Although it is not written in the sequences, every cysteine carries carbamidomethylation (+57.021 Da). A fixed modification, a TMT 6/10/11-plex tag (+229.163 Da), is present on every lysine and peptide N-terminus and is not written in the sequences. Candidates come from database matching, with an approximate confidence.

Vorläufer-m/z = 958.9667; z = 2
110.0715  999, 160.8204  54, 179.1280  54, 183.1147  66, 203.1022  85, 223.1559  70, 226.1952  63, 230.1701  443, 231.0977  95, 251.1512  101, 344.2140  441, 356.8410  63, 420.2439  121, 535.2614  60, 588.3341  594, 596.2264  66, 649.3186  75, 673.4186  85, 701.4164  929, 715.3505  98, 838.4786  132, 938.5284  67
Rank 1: NPFIHLDDDCVTEL
Conf.: moderate
Other possibilities: none in contention
Labelled peaks:
m/z 344.2140: b1+
m/z 588.3341: b3+
m/z 701.4164: b4+
m/z 838.4786: b5+
m/z 673.4186: a4+
m/z 203.1022: int TE-CO
m/z 223.1559: int IH-CO
m/z 231.0977: int TE
m/z 251.1512: int IH
m/z 110.0715: imm. H
m/z 230.1701: cleaved tag

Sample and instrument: This one is from Homo sapiens. Recorded for this sample: material: lysate mix of HEK293, K-562, HepG2 cells and placenta; method: kinobeads pull-down, TMT labelled. Enzymatic digestion was performed using trypsin.